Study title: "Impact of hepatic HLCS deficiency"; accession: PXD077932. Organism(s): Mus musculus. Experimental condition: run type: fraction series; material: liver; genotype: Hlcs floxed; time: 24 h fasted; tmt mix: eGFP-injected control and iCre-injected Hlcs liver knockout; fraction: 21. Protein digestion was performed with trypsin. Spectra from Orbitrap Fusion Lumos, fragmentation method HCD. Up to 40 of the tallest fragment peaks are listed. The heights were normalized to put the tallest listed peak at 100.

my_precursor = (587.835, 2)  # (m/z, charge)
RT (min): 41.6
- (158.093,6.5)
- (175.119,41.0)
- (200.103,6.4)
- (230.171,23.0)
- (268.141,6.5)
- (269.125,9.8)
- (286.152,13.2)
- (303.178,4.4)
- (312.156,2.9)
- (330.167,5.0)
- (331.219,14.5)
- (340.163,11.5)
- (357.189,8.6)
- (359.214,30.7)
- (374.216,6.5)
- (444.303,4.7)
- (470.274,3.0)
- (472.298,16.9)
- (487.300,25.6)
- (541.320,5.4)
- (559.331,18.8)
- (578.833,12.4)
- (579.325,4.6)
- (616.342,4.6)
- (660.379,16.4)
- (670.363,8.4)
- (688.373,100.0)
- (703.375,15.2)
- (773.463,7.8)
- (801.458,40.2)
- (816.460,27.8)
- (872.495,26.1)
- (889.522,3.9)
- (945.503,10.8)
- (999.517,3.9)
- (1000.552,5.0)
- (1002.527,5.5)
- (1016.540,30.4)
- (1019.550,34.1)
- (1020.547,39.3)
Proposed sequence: [TMT6plex]-ELSEIAQR
Confidence: 99%
Modifications: a TMT 6/10/11-plex tag on the N-terminus; Elemental formula: C47[13C]4H88N13[15N]O17; Matched intensity: 76%; Backbone bonds with an ion: 7 of 7; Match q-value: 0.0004; Protein match: Fructose-bisphosphate aldolase B (Aldob, Q91Y97); Location: 15-22; Species: Mus musculus; Neutral mass: 1173.655 Da; Residues whose order the peaks leave open: none
Peaks accounted for:
175.119,y1 +R
303.178,y2 +Q
374.216,y3 +A
487.300,y4 +I
616.342,y5 +E
703.375,y6 +S
816.460,y7 +L
359.214,b1 +[TMT6plex]-E
472.298,b2 +L
559.331,b3 +S
688.373,b4 +E
801.458,b5 +I
872.495,b6 +A
1000.552,b7 +Q
158.093,y1-NH3
286.152,y2-NH3
357.189,y3-NH3
470.274,y4-NH3
541.320,b3-H2O
670.363,b4-H2O
331.219,a1
444.303,a2
660.379,a4
773.463,a5
578.833,precursor-H2O^2
579.325,precursor-NH3^2
200.103,int. AQ
312.156,int. LSE-H2O
330.167,int. LSE
230.171,tag ion